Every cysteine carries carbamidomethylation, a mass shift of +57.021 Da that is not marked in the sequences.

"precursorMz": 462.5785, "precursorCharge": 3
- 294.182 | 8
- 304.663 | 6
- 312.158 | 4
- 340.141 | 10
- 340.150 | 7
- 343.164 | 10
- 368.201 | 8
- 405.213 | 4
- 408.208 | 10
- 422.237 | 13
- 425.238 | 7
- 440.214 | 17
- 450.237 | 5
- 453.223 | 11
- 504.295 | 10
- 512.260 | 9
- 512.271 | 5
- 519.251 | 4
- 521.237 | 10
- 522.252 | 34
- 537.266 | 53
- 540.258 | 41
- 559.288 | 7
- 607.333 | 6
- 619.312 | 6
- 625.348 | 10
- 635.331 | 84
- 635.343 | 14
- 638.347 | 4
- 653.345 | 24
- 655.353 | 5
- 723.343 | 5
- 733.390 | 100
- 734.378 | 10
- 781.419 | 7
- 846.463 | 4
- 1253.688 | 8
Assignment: MAHLSLPVDQFK
Match confidence: almost certain, 99%
PTMs: none
Chemical formula: C63H100N16O17S
Share of listed intensity explained: 74%
Measured neutral mass: 1384.714 Da
Order taken from the database: M1-H3, P7-V8, F11-K12
Fragment annotation: 733.390 y6, 635.331 b6-18, 537.266 y4, 540.258 b5, 522.252 b5-18, 653.345 b6, 440.214 internal PVDQ, 422.237 y3, 453.223 b4, 625.348 a6, 340.141 b3, 294.182 y2, 425.238 b8(2+), 619.312 y5-17, 846.463 y7, 519.251 y4-18, 405.213 y3-17

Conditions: Digested with trypsin. Instrument used: timsTOF HT.